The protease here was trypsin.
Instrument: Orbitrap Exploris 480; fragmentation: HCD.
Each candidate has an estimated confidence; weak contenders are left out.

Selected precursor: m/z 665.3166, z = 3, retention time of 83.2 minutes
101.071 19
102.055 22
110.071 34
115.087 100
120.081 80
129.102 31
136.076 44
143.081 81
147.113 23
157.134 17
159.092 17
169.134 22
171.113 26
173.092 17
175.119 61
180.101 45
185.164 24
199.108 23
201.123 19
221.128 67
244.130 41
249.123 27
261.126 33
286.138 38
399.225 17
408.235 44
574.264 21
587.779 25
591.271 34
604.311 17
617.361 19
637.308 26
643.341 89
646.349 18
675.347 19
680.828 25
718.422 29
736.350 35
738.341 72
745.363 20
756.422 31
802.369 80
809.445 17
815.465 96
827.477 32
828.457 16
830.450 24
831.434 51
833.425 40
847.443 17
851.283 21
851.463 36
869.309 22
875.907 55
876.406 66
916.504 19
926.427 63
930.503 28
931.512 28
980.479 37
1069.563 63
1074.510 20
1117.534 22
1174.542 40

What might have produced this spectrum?
#1 AATFDQSVGHEIFSEAER - 0.99

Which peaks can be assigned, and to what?
101.071 Q immonium; 102.055 E immonium; 110.071 H immonium; 115.087 a2+; 120.081 F immonium; 143.081 b2+; 173.092 int. AT; 175.119 y1+; 221.128 int. TF-CO; 244.130 b3+; 249.123 int. TF; 587.779 y10++; 591.271 y5+; 637.308 y11++; 680.828 y12++; 736.350 y13-NH3++; 738.341 y6+; 802.369 y14++; 833.425 y7-H2O+; 875.907 y15++; 876.406 y15++ isotope; 926.427 y16++; 980.479 y8+; 1117.534 y9+; 1174.542 y10+
Further peaks fit a co-eluting peptide: VDALVNAAAITDR (2+), giving 286.138 b3+; 399.225 b4+; 646.349 y6+; 831.434 y8+; 930.503 y9+